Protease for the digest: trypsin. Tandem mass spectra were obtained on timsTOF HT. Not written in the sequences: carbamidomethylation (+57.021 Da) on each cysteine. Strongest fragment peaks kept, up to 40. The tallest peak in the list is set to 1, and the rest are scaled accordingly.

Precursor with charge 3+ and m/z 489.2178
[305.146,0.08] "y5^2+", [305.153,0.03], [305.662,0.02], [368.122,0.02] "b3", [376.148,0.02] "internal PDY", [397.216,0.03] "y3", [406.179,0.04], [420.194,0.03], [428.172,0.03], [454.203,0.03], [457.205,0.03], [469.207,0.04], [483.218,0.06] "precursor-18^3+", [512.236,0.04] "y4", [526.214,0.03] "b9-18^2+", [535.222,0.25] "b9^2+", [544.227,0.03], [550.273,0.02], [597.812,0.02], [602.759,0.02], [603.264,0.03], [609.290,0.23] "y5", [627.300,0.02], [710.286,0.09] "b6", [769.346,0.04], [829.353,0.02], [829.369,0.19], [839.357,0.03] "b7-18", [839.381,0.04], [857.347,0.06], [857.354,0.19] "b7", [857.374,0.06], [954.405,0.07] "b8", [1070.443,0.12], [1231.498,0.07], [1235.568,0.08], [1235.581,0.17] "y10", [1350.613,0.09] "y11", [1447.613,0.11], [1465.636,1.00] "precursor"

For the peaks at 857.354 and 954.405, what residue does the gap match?
Subtraction gives 97.051, which matches the residue mass of proline (P) (97.053).

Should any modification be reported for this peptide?
Modifications to report: none.

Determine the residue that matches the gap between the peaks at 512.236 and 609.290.
For a gap of 97.054, the match is proline (P), with residue mass 97.053.

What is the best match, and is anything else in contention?
DDHREGFPDYSK
Estimated confidence: confident

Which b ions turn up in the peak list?
b3, b6, b7, b8 and b9.

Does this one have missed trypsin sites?
1 found, after R4.

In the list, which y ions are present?
y3, y4, y5, y10 and y11.

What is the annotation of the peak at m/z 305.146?
Identity of m/z 305.146: y5^2+ - the last 5 residues (PDYSK), charge 2+.